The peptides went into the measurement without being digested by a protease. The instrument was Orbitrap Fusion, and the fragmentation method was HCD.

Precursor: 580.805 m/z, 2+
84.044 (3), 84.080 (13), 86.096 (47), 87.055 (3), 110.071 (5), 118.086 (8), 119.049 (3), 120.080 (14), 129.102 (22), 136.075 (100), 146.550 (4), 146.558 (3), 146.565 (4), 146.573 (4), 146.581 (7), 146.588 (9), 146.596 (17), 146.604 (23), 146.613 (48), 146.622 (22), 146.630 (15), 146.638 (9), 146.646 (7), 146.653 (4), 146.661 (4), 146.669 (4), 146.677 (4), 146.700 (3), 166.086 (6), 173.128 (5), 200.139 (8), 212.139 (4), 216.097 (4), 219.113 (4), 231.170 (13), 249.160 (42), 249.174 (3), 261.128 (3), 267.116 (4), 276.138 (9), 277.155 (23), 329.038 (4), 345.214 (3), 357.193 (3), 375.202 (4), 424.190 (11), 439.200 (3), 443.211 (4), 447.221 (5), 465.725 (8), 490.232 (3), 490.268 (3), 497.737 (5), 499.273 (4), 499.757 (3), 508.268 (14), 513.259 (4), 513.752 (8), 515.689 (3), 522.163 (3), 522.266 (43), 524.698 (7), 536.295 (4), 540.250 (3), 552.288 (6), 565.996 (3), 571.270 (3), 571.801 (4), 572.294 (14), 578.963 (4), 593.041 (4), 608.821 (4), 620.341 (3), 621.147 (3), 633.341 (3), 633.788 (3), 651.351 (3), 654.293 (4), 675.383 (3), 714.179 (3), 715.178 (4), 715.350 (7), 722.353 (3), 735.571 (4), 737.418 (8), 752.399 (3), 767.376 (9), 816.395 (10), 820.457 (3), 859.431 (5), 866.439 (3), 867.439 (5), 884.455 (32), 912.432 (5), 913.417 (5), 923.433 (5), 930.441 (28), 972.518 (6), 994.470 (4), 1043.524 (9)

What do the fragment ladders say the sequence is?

For the precursor at m/z 580.805 in charge state 2+, the neutral mass is 1159.595 Da.

Take water plus a proton (19.018) as the start and read the y series from the C-terminus:
y1 118.086: +99.068 = V
y2 231.170: +113.084 = L/I
y3 345.214: +114.044 = N
y? 737.418: +392.204 = an unresolved gap
y? 884.455: +147.037 = M(+15.99)
Gap between the last y ion and the whole peptide (MH+): 276.15 = a gap that may be L/I + Y (this step gives no order)

b ladder, starting at 1.007 for a proton, read from the N-terminus:
b2 277.155: +276.148 = a gap that may be L/I + Y (this step gives no order)
b3 424.190: +147.035 = M(+15.99)
b4 552.288: +128.098 = K
b5 715.350: +163.062 = Y
b6 816.395: +101.045 = T
b7 930.441: +114.046 = N
b8 1043.524: +113.083 = L/I
How far from the last b ion to MH+ minus water? 99.07 = V

That gives {276.148}M(ox)KYTNLV; these steps do not settle the rest. Each L may be isoleucine.

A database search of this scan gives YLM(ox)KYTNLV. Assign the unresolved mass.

276.148 Da is YL, whose residues add up to 276.147.
Whole peptide: calculated 1159.595 Da, measured 1159.595.

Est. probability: 99%
Annotation: 118.086 y1, 231.170 y2, 345.214 y3, 737.418 y6, 884.455 y7, 499.273 y8(2+), 277.155 b2, 424.190 b3, 552.288 b4, 715.350 b5, 816.395 b6, 930.441 b7, 465.725 b7(2+), 1043.524 b8, 522.266 b8(2+), 820.457 y7-64, 866.439 y7-18, 490.268 y8-18(2+), 651.351 b5-64, 752.399 b6-64, 912.432 b7-18, 913.417 b7-17, 513.259 b8-18(2+), 513.752 b8-17(2+), 249.160 a2, 571.801 precursor-18(2+), 572.294 precursor-17(2+), 216.097 internal TN, 261.128 internal LM(ox), 276.138 internal M(ox)K, 439.200 internal M(ox)KY, 540.250 internal M(ox)KYT, 84.080 K-17 immonium, 86.096 L/I immonium, 87.055 N immonium, 136.075 Y immonium